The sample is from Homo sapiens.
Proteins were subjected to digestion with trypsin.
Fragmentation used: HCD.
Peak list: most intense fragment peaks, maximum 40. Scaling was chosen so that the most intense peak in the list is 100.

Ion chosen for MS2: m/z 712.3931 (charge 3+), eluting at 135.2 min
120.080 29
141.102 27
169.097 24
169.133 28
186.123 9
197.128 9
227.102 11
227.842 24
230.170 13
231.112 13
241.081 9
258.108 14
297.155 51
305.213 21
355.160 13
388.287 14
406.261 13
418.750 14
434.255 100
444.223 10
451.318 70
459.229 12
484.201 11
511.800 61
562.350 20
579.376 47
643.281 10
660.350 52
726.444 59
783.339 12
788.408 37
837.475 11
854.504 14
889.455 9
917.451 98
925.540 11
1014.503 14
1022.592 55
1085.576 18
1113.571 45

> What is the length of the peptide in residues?
The peptide is 13 residues long.

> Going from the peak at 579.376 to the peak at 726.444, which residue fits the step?
The separation is 147.068, consistent with phenylalanine (F) at residue mass 147.068.

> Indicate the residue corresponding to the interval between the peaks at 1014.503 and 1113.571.
gap=99.068; residue=valine (V); residue mass=99.068

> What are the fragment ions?
451.32 y1 +K(+304.21); 579.38 y2 +Q; 726.44 y3 +F; 854.50 y4 +Q; 925.54 y5 +A; 1022.59 y6 +P; 511.80 y6^2+; 434.26 b1 +(+304.21)-E; 660.35 b3 +PE; 788.41 b4 +Q; 917.45 b5 +E; 1014.50 b6 +P; 1113.57 b7 +V; 562.35 y2-NH3; 837.48 y4-NH3; 406.26 a1; 889.46 a5; 1085.58 a7; 141.10 internal PA-CO; 169.10 internal PA; 169.13 internal PV-CO; 197.13 internal PV; 227.10 internal PE; 258.11 internal EQ; 297.16 internal PAQ; 355.16 internal PEQ; 444.22 internal PAQF; 484.20 internal PEQE; 120.08 F immonium; 305.21 whole tag

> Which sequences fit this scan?
(+304.21)-EPEQEPVPAQFQK(+304.21)
P(correct): 0.99

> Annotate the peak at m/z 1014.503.
Ion b6 is the peak at m/z 1014.503: the first 6 residues (EPEQEP), charge 1+.

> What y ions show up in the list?
y1, y2, y3, y4, y5 and y6.

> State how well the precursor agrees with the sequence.
Error +0.9 ppm vs. calculated m/z 712.3925.